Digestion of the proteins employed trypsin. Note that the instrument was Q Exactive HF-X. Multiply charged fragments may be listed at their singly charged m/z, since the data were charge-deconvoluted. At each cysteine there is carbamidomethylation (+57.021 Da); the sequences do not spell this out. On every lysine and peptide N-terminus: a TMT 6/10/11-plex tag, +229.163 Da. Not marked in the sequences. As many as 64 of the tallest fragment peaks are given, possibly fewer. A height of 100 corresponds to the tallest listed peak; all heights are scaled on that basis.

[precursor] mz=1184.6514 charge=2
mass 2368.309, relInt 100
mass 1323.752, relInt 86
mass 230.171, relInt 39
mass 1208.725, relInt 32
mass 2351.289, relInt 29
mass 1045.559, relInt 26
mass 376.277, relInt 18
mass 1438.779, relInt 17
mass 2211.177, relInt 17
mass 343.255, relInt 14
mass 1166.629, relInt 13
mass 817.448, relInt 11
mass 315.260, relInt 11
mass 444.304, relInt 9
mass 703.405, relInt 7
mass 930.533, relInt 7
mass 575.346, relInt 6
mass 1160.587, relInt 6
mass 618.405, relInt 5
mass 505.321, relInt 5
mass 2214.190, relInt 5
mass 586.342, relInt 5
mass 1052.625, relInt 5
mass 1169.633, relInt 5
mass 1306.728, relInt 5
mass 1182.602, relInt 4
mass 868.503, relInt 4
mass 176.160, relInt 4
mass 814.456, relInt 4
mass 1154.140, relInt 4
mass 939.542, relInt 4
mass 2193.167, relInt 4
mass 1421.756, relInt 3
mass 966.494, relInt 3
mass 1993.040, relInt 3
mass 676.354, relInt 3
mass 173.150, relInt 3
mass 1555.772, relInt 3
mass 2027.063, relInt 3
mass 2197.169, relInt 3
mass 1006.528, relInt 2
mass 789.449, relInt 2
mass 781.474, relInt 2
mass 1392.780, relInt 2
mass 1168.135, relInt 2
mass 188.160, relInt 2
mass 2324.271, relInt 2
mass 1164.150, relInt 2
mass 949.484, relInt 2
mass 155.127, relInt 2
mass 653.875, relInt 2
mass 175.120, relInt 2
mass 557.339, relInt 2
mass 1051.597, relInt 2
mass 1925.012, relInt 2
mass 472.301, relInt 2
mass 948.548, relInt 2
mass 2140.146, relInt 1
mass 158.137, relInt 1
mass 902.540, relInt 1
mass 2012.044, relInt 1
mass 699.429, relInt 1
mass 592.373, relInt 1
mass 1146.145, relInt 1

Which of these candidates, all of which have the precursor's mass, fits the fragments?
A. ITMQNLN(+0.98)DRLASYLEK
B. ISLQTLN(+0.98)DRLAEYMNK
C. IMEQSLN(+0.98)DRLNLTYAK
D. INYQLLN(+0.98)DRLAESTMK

Answer: A

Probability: 0.99
Marked peaks:
  230.171 intact tag
  315.260 a1
  343.255 b1
  376.277 y1
  444.304 b2
  505.321 y2
  557.339 b3-H2O
  575.346 b3
  618.405 y3
  703.405 b4
  781.474 y4
  789.449 a5
  817.448 b5
  868.503 y5
  902.540 a6
  930.533 b6
  939.542 y6
  1045.559 b7
  1052.625 y7
  1160.587 b8
  1208.725 y8
  1306.728 y9-NH3
  1323.752 y9
  1421.756 y10-NH3
  1438.779 y10
  1925.012 y14
  1993.040 b15
  2368.309 p